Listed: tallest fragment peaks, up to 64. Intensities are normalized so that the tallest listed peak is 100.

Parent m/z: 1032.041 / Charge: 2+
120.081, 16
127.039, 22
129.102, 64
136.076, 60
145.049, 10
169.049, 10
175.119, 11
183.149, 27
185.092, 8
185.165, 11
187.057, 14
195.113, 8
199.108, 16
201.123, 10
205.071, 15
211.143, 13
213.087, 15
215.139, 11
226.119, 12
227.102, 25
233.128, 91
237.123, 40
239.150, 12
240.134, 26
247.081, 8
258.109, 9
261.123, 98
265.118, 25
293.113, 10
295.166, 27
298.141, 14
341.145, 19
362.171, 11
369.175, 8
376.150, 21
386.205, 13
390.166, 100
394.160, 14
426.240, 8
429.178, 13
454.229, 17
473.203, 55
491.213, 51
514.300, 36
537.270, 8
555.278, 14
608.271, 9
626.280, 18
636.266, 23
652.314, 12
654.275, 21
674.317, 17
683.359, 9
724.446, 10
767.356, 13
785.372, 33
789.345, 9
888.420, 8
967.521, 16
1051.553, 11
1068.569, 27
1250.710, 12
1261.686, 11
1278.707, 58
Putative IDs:
1. KEQKPENITPIPYETYI: 90%
Modified residues: none
Calculated mass: 2062.0623 Da
Matched intensity: 41%
Neutral mass: 2062.067 Da
Cleavage: one end was not made by the enzyme
Order not fixed by the main ion series: K1-Q3, P5-I8, P10-I11, P12-T15, Y16-I17
Peak identities: 390.166 -> internal PYE, 136.076 -> imm Y, 1278.707 -> b11, 491.213 -> internal PYET, 514.300 -> b4, 785.372 -> y6, 1068.569 -> b9, 295.166 -> y2, 240.134 -> b2-H2O, 654.275 -> internal PYETY, 376.150 -> internal YET-H2O, 341.145 -> internal PEN, 454.229 -> internal PENI, 967.521 -> b8, 394.160 -> internal YET, 555.278 -> internal PENIT, 386.205 -> b3, 767.356 -> y6-H2O, 1250.710 -> a11, 1261.686 -> b11-NH3, 369.175 -> b3-NH3

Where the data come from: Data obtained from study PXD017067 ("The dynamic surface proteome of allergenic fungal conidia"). Experimental condition: organism: Alternaria alternata; material: resting conidia. Protease for the digest: trypsin. The experiment used Q Exactive as its mass spectrometer.